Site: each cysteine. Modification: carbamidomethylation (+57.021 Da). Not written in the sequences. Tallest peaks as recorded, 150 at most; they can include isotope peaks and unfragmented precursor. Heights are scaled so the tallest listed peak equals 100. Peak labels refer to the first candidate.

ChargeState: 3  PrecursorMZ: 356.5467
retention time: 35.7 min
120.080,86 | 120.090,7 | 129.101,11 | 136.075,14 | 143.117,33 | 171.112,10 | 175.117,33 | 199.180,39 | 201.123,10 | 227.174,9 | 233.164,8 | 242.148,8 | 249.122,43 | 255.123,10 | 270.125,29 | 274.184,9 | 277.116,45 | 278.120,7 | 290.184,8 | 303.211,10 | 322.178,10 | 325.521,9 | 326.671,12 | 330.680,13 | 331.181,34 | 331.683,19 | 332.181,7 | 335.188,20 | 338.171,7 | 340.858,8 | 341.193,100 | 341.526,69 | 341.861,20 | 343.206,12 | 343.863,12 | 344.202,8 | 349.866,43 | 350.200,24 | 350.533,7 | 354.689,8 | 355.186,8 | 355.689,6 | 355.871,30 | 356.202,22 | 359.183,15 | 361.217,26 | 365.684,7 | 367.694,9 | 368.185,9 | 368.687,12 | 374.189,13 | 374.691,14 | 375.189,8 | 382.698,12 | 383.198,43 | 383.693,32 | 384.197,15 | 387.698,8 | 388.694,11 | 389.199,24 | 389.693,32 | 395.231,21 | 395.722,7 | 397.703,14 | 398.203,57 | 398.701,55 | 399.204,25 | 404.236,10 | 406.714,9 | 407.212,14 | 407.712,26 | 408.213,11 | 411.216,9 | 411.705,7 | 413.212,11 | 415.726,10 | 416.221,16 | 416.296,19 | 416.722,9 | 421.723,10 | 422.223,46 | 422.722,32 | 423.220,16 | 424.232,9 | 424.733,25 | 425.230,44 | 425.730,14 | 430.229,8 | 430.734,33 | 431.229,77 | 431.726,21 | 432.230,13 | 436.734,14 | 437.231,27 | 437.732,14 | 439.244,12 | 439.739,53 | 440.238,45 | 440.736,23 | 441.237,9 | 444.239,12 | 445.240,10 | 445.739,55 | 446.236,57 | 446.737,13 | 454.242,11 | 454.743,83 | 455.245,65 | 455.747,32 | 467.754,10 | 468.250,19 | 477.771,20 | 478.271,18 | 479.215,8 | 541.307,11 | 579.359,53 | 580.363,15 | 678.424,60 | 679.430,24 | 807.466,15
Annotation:
m/z 120.08: imm. F
m/z 678.42: y5
m/z 579.36: y4
m/z 175.12: y1
m/z 679.43: y5 M+1
m/z 395.23: y6-18^2
m/z 477.77: y7^2
m/z 416.30: y3
m/z 478.27: y7^2 M+1
m/z 807.47: y6
m/z 580.36: y4 M+1
m/z 136.08: imm. Y
m/z 303.21: y2
m/z 404.24: y6^2
m/z 233.16: a2
m/z 290.18: y4^2
m/z 395.72: y6-17^2
Candidate: IFEVYLKR
Chance of being right: 99%
Molecular formula: C52H82N12O12; Theoretical neutral mass: 1066.6175 Da; Matched intensity: 16%; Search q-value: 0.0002; Protein match: CED-5 (ced-5, G5EEN3); Residues: 687-694; Organism: Caenorhabditis elegans; Observed mass: 1066.618 Da; Residues the ladder does not order: none

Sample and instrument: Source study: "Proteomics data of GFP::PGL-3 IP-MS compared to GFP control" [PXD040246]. The biological source of the sample is Caenorhabditis elegans. Conditions of this sample: material: embryos; treatment: heat stress (26 °C); extract: GFP-Trap immunoprecipitation. Cleavage enzyme: trypsin. MS/MS on Orbitrap Exploris 480, fragmentation by HCD.